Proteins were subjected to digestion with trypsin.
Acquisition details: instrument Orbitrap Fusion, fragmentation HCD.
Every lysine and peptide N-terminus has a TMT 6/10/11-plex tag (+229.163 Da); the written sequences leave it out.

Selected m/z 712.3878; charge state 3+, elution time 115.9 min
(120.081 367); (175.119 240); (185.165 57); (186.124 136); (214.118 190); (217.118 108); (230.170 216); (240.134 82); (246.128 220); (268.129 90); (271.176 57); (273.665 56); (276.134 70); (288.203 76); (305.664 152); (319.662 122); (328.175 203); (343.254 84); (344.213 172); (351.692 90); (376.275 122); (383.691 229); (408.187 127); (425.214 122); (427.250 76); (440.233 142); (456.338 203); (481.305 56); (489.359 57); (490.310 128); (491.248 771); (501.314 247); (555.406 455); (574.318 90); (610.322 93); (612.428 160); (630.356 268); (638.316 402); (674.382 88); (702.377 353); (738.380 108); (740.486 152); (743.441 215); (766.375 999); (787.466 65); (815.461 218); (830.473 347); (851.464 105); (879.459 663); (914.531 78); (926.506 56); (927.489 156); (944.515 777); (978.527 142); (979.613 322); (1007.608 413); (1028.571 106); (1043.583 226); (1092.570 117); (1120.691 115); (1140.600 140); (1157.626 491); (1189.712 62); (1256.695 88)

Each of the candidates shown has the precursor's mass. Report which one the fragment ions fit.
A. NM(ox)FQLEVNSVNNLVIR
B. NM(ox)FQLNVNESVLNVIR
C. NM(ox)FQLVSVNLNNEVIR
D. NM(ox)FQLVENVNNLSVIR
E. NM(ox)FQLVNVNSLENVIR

The peptide is NM(ox)FQLVNVNSLENVIR (E). Count of matched b and y ions: 10 for A, 11 for B, 11 for C, 13 for D and 17 for E.

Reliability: high, 99%
Assignments:
m/z 120.081: immonium F
m/z 175.119: y1
m/z 186.124: internal-VN-CO
m/z 214.118: internal-VN
m/z 230.170: whole tag
m/z 271.176: y2-NH3
m/z 276.134: internal-FQ
m/z 288.203: y2
m/z 344.213: b1
m/z 427.250: b2-CH4SO
m/z 491.248: b2
m/z 501.314: y4
m/z 574.318: b3-CH4SO
m/z 610.322: a3
m/z 630.356: y5
m/z 638.316: b3
m/z 702.377: b4-CH4SO
m/z 738.380: a4
m/z 743.441: y6
m/z 766.375: b4
m/z 815.461: b5-CH4SO
m/z 830.473: y7
m/z 851.464: a5
m/z 879.459: b5
m/z 914.531: b6-CH4SO
m/z 926.506: y8-H2O
m/z 927.489: y8-NH3
m/z 944.515: y8
m/z 978.527: b6
m/z 1028.571: b7-CH4SO
m/z 1043.583: y9
m/z 1092.570: b7
m/z 1140.600: y10-NH3
m/z 1157.626: y10
m/z 1256.695: y11